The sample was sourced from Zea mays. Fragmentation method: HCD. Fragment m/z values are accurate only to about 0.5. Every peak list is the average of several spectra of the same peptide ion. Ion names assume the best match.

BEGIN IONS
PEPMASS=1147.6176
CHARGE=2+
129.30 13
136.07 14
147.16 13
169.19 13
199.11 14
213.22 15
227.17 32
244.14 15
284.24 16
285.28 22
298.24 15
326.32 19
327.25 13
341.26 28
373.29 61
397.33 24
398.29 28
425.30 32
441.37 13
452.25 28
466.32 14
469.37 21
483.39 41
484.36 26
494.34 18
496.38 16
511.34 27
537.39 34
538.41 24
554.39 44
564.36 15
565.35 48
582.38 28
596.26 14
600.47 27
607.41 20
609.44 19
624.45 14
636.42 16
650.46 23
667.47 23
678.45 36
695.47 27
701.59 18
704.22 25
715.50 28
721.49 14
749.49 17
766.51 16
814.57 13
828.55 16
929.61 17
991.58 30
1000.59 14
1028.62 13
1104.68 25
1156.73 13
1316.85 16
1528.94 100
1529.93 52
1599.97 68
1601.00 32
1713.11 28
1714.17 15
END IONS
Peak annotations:
  136.07 imm Y
  147.16 y1
  169.19 b2
  298.24 b3
  373.29 y3
  441.37 a5
  452.25 b5-NH3
  469.37 b5
  483.39 y4-H2O
  554.39 a6
  564.36 b6-H2O
  565.35 b6-NH3
  582.38 b6
  600.47 y5
  667.47 a7
  678.45 b7-NH3
  695.47 b7
  715.50 y6
  749.49 b8-NH3
  766.51 b8
  828.55 y7
  991.58 y8
  1104.68 y9
  1316.85 y11
  1528.94 y13
  1529.93 y13 isotope
  1599.97 y14
  1601.00 y14 isotope
  1713.11 y15
  1714.17 y15 isotope
Top hit: APENGLIAPDLVIYLDVQPEK
Probability correct: 99%
Theoretical neutral mass: 2293.2206 Da; Explained intensity: 58%; Bonds covered: 14 of 20